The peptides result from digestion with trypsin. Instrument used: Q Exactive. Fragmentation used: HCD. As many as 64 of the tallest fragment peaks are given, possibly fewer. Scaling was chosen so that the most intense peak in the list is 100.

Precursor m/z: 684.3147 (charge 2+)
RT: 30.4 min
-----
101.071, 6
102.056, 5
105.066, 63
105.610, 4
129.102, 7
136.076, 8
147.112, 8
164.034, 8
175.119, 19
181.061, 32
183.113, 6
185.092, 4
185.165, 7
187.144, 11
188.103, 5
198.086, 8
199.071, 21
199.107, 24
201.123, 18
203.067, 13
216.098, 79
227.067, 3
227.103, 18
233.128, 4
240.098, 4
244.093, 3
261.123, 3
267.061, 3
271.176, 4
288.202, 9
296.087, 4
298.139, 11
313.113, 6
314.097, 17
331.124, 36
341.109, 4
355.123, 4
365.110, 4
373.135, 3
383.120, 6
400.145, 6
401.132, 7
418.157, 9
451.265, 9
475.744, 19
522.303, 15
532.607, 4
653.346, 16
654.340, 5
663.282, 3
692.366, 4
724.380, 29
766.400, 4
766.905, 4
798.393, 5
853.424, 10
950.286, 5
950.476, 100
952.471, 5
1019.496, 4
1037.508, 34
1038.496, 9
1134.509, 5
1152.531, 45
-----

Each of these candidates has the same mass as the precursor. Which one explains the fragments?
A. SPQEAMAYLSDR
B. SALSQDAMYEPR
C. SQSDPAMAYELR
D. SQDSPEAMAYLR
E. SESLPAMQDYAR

SQDSPEAMAYLR, option D.

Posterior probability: 99%
Interpreted peaks: 101.07 (immonium Q); 102.06 (immonium E); 136.08 (immonium Y); 175.12 (y1); 185.09 (int(SP)); 188.10 (a2); 198.09 (b2-H2O); 199.07 (b2-NH3); 199.11 (int(PE-CO)); 203.07 (int(DS)); 216.10 (b2); 227.10 (int(PE)); 244.09 (int(QD)); 271.18 (y2-NH3); 288.20 (y2); 298.14 (int(PEA)); 313.11 (b3-H2O); 314.10 (b3-NH3); 331.12 (b3); 400.15 (b4-H2O); 401.13 (b4-NH3); 418.16 (b4); 451.27 (y3); 475.74 (y8(2+)); 522.30 (y4); 653.35 (y5); 663.28 (int(PEAMAY)); 724.38 (y6); 853.42 (y7); 950.48 (y8); 1019.50 (y9-H2O); 1037.51 (y9); 1152.53 (y10)